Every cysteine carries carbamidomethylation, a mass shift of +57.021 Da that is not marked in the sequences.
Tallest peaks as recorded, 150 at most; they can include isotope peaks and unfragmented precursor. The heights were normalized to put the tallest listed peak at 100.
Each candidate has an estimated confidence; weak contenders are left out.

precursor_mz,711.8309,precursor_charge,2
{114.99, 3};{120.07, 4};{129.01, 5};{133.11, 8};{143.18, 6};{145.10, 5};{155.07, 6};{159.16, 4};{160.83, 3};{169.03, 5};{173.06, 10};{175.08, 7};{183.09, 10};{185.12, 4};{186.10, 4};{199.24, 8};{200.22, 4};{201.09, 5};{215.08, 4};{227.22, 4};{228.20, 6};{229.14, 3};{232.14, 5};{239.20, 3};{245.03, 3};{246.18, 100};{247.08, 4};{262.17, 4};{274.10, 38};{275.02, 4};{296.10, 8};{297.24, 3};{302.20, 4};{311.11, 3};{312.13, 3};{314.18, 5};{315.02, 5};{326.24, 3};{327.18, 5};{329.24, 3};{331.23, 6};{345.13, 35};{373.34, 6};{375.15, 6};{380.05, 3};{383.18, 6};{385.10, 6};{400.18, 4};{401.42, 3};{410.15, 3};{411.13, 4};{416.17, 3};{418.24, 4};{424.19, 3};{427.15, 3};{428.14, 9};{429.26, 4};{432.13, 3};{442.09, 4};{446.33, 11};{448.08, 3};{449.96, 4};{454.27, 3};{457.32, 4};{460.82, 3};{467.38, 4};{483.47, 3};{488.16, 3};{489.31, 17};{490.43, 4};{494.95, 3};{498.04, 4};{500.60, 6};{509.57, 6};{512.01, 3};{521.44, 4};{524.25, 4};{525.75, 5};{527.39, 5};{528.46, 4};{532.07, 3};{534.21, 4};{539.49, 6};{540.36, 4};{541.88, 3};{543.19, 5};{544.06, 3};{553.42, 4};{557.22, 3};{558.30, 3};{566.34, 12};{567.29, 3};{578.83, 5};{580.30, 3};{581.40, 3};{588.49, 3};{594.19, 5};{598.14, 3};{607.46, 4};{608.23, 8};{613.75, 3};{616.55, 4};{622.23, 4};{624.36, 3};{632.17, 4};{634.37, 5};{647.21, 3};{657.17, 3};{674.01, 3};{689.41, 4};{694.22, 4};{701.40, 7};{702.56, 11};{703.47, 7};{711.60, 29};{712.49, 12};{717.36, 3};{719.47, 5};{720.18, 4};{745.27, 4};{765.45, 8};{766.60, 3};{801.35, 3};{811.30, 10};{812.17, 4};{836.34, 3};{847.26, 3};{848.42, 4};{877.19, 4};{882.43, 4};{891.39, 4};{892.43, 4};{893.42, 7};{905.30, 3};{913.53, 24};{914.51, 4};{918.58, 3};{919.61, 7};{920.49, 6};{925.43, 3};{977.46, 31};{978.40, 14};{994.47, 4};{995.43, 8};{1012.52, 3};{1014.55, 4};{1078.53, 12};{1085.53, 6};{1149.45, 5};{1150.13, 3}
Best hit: CIATPDMM(+15.99)GVVGR
Confidence: 0.90
Alternative assignments: CIATPDM(+15.99)MGVVGR, 0.05
Localization is not certain.
Formula: C57H99N17O19S3; Theoretical neutral mass: 1421.6465 Da; Precursor error: +0.5 ppm; From protein: Large ribosomal subunit protein uL1 (rplA, A0ABU5LRZ9)
Explained peaks (first sequence): a(2) at 246.18, b(2) at 274.10, b(3) at 345.13, y(9) at 977.46, y(9)++ at 489.31, y(9) isotope at 978.40, y(11)-H2O++ at 566.34, y(10) at 1078.53, b(4) at 446.33, b(4)-H2O at 428.14, a(1) at 133.11, y(7) at 765.45, y(1) at 175.08, y(3) at 331.23, b(3)-H2O at 327.18, y(3)-NH3 at 314.18, y(2) at 232.14, b(5) at 543.19, y(6) at 634.37, a(4) at 418.24, y(7) isotope at 766.60

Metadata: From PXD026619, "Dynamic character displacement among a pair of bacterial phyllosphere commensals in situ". Species listed for the study: Rhizobium sp. Leaf68 and Sphingomonas sp. Leaf257. Digestion protease: trypsin. Instrument: Orbitrap Fusion (fragmentation by HCD). Fragment masses are of low resolution, good to about 0.5 m/z.